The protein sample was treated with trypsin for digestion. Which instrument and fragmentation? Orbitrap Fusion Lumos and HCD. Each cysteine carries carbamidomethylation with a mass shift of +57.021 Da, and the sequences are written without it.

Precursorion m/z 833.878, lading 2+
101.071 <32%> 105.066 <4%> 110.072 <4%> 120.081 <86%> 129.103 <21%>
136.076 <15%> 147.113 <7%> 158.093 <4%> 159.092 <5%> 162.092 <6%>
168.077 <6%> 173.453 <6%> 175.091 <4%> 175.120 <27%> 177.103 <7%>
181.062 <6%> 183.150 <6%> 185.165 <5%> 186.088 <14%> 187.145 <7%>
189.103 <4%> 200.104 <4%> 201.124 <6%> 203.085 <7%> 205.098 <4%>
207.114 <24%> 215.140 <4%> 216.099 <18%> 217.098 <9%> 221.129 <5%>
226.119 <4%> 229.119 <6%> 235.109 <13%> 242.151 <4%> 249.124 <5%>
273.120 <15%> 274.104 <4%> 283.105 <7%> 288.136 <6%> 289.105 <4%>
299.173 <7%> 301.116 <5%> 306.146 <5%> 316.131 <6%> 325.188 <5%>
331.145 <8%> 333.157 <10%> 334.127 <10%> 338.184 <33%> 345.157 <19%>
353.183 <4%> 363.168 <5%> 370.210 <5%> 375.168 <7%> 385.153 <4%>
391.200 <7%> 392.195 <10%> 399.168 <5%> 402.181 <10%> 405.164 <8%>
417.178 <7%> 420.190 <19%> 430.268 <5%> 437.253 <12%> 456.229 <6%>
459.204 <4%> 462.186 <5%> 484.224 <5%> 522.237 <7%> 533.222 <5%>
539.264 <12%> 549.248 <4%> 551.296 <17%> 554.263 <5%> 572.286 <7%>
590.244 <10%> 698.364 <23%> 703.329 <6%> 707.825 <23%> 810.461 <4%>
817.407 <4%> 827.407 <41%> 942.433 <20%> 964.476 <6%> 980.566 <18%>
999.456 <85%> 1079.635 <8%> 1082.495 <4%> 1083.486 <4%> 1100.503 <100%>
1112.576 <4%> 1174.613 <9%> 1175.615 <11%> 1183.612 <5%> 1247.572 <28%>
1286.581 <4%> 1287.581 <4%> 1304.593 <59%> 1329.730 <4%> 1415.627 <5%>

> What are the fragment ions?
y1+ +R at 175.120, y2+ +Y at 338.184, y3+ +V at 437.253, y4+ +N at 551.296, y5+ +F at 698.364, y6+ +E at 827.407, y7+ +D at 942.433, y8+ +G at 999.456, y9+ +T at 1100.503, y10+ +F at 1247.572, y11+ +G at 1304.593, b2+ +FS at 235.109, b3+ +Q at 363.168, b4+ +G at 420.190, y1-NH3+ at 158.093, y9-H2O+ at 1082.495, y9-NH3+ at 1083.486, y11-H2O+ at 1286.581, y12-NH3+ at 1415.627, y12-H2O++ at 707.825, b2-H2O+ at 217.098, b3-H2O+ at 345.157, b4-H2O+ at 402.181, b5-H2O+ at 549.248, a2+ at 207.114, a4+ at 392.195, internal GF-CO at 177.103, internal QG at 186.088, internal GF at 205.098, internal SQ at 216.099, internal FT-CO at 221.129, internal FT at 249.124, internal SQG at 273.120, internal TGD at 274.104, internal GFT-H2O at 288.136, internal GFT at 306.146, internal QGF at 333.157, Q immonium at 101.071, F immonium at 120.081, Y immonium at 136.076, y11-H2O+ 13C at 1287.581

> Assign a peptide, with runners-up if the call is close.
FSQGFTGDEFNVYR (confidence 0.99)

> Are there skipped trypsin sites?
There are none.

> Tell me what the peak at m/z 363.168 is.
The signal at m/z 363.168 corresponds to b3+, namely the first 3 residues (FSQ), charge 1+.

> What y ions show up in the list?
y1, y2, y3, y4, y5, y6, y7, y8, y9, y10 and y11.